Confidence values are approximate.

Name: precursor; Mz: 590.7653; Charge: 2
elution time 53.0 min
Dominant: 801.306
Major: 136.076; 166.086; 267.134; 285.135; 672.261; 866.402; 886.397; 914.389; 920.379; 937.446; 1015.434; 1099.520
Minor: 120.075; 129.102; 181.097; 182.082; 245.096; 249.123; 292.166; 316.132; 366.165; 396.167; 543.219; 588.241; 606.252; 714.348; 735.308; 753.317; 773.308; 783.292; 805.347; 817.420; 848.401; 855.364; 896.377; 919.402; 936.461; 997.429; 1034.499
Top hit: HFEEEEITF
Est. probability: 99%
Chemical formula: C54H73N11O19 | Calculated monoisotopic mass: 1179.5084 Da | Precursor error: +6.5 ppm | Share of listed intensity explained: 52% | Bonds covered: 6 of 8 | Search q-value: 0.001 | Species: Homo sapiens | Precursor neutral mass: 1179.516 Da
Fragment matches:
- y(1), 166.086
- y(2)-H2O, 249.123
- y(2), 267.134
- b(2), 285.135
- b(3)-H2O, 396.167
- b(4), 543.219
- b(5), 672.261
- a(6), 773.308
- b(6)-H2O, 783.292
- b(6), 801.306
- a(7), 886.397
- b(7), 914.389
- b(8)-H2O, 997.429
- b(8), 1015.434
Probable second peptide in the scan: M(+15.99)PALFSDHTF, 2+, precursor 591.27. Ions: b(2) 245.096, b(3) 316.132, y(5) 606.252, y(6) 753.317, y(7) 866.402, y(8) 937.446, y(9) 1034.499

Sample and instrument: Sampled organism(s): Homo sapiens. Conditions of this sample: strain: C1R.B*35:01; material: B-lymphoblastoid cells; genotype: transfected with HLA-B*35:01; treatment: uninfected; extract: HLA class I peptides immunopurified with W6/32 antibody; fraction: pool 3. Peptides analyzed as is, no protease digest. Measured on Q Exactive.